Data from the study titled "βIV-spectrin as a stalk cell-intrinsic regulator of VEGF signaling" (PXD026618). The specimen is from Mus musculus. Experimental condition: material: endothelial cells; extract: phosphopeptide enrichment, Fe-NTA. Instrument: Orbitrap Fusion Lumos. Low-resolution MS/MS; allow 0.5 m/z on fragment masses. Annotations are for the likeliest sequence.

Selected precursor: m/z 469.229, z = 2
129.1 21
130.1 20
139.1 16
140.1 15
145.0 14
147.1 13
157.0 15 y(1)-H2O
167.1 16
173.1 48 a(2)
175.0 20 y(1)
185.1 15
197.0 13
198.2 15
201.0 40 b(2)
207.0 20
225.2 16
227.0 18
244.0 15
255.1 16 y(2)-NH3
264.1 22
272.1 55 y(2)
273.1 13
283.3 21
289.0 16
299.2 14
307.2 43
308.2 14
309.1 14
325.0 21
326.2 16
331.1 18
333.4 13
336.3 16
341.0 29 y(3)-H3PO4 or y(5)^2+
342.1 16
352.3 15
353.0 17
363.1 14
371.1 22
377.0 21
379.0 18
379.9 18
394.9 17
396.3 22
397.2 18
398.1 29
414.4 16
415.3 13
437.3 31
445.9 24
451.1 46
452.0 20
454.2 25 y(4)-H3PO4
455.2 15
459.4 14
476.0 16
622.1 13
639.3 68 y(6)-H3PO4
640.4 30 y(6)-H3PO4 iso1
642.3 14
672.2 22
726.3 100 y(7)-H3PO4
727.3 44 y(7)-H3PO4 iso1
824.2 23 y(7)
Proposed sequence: ISGQLS[+79.9663]PR
How sure: 80%
Competing matches: IS[+79.9663]GQLSPR (5%); other (15%)
The site of the modification is ambiguous.